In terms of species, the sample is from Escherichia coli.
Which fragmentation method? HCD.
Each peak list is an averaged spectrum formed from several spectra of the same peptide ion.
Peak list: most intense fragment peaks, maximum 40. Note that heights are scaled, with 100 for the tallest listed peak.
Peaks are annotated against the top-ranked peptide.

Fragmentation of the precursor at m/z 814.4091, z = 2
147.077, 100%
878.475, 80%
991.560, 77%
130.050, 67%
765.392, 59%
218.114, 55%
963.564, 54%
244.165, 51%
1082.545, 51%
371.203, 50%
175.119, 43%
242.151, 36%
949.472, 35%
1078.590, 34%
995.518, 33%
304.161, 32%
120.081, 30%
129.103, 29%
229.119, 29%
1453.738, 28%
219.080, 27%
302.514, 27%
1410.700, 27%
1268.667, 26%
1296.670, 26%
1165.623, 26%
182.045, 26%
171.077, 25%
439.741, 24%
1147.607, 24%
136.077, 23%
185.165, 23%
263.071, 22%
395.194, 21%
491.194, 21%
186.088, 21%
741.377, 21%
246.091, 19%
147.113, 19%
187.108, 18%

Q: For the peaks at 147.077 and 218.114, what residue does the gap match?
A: The two peaks differ by 71.037; this matches alanine (A), residue mass 71.037.

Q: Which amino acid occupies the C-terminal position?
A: Q, that is, glutamine.

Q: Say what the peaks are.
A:
y1 147.077
y2 218.114
b3 371.203
b7 765.392
b8 878.475
b8 2+ 439.741
b9 991.560
b10 1078.590
b11 1165.623
b12 1296.670
b13 1410.700
b14 2+ 741.377
y1-NH3 130.050
b11-H2O 1147.607
a2 187.108
a9 963.564
a12 1268.667
internal NA 186.088
internal SM 219.080
internal MN 246.091
internal PPAE 395.194

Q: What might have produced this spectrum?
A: DVRPPAELISSMNAQ - very high, 99%

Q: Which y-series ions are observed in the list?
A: y1 and y2.